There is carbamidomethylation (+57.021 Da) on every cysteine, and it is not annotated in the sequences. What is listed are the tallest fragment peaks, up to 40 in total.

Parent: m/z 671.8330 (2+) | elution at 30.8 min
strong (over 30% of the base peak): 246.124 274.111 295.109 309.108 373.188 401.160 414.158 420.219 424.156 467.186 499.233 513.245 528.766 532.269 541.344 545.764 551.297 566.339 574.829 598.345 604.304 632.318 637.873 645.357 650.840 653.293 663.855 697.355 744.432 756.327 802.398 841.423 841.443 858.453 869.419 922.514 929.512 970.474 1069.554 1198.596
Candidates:
- CLVEGAN[+0.9840]GPVTPK	moderate, 65%
- something unlisted	very weak, 35%
Marked peaks: {"y5": 541.344, "y6 +G": 598.345, "y9 +GAN[+0.9840]": 841.443, "y10 +E": 970.474, "y11 +V": 1069.554, "b3 +CLV": 373.188, "a2": 246.124}

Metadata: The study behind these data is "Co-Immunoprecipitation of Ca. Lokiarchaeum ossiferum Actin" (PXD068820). This sample is of Candidatus Lokiarchaeum ossiferum origin. Experimental condition: material: formaldehyde-crosslinked cell lysate; treatment: anti-Lokiactin antibody pull-down; extract: immunoprecipitation, on-bead digest. Cleavage enzyme: trypsin. These spectra were measured on timsTOF HT.